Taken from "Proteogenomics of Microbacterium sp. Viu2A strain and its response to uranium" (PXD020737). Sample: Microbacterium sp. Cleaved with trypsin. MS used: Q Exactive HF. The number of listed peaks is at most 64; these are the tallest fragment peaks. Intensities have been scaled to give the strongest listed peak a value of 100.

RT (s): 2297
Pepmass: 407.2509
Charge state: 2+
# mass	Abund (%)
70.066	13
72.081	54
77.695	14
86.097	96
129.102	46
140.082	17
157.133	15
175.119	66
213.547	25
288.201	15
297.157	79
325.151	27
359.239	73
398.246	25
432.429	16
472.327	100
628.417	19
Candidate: QGGVIAIR, probability 99%
Theoretical neutral mass: 812.4868 Da | Share of listed intensity explained: 68% | Cleavages seen: 5 of 7 | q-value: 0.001 | From protein: DNA gyrase subunit A (gyrA, A0ACD4B600) | Location: 646-653 | Observed mass: 812.487 Da | Residues the ladder does not order: Q1-G2, G3-V4
Interpreted peaks:
- 175.119: y1 +R
- 288.201: y2 +I
- 359.239: y3 +A
- 472.327: y4 +I
- 628.417: y6 +GV
- 325.151: b4-NH3
- 398.246: precursor-H2O++
- 72.081: imm V
- 86.097: imm L/I